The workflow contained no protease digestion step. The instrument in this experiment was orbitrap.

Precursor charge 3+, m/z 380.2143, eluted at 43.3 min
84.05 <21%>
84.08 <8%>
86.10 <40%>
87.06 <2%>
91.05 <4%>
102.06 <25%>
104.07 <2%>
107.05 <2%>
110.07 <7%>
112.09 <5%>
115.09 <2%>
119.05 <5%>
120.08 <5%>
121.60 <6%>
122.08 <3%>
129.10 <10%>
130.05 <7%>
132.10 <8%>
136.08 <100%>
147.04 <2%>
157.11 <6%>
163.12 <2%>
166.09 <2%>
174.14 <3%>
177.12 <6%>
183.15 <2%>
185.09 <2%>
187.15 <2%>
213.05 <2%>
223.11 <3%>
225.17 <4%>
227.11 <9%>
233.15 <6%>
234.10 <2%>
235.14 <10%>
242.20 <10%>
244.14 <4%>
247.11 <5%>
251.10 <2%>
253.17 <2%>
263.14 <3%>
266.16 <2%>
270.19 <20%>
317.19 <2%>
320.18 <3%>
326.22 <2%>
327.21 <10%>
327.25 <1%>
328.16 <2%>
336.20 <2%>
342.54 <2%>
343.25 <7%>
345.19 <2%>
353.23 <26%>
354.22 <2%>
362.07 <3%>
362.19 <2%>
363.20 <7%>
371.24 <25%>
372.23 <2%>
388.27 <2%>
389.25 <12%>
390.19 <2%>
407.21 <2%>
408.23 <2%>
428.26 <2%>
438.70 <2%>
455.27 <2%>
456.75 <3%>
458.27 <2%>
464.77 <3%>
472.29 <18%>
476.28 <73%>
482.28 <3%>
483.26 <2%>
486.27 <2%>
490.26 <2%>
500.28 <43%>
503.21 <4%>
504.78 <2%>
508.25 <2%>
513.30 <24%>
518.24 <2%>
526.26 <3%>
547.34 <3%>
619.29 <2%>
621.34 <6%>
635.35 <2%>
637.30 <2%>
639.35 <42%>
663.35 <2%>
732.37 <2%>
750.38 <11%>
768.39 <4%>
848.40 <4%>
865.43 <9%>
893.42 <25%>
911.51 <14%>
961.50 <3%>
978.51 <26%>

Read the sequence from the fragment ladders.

In neutral form, the 3+ precursor at m/z 380.2143 has a mass of 1137.621 Da.

y series (read from the C-terminus; start 19.018, water plus a proton):
y1 132.10: +113.08 = L/I
y2 233.15: +101.05 = T
y3 389.25: +156.10 = R
y4 476.28: +87.03 = S
y5 639.35: +163.07 = Y
y6 768.39: +129.04 = E
Remaining mass between the last y ion and MH+: 370.24 = a stretch that the mass alone does not identify

From the N-terminus, the b series, with one proton (1.007) as its origin:
b2 270.19: +269.18 = tentatively L/I + R, order unknown
b3 371.24: +101.05 = T
b4 500.28: +129.04 = E
b5 663.35: +163.07 = Y
b6 750.38: +87.03 = S
From the last b ion to the whole peptide (MH+, less water): 370.24 = a stretch that the mass alone does not identify

Putting the steps together: [269.18]TEYSRTL. This is not a full sequence. Read L as L or I.

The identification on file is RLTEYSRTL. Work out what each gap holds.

269.18 = RL (calculated 269.185)
The peptide's calculated mass is 1137.614 Da.

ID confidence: near certain
Identified fragments:
y1 132.10
y2 233.15
y3 389.25
y4 476.28
y5 639.35
y5^2 320.18
y6 768.39
b2 270.19
b3 371.24
b4 500.28
b5 663.35
b6 750.38
y3-17 372.23
y4-18 458.27
y5-18 621.34
b2-17 253.17
b3-18 353.23
b3-17 354.22
b3-18^2 177.12
b4-18 482.28
b4-17 483.26
b6-18 732.37
a2 242.20
a3 343.25
a4 472.29
a5 635.35
internal YS-28 223.11
internal SR 244.14
internal YS 251.10
internal SRT 345.19
internal YSR 407.21
internal YSRT 508.25
imm E-18 84.05
imm L/I 86.10
imm E 102.06
imm R-17 112.09
imm Y 136.08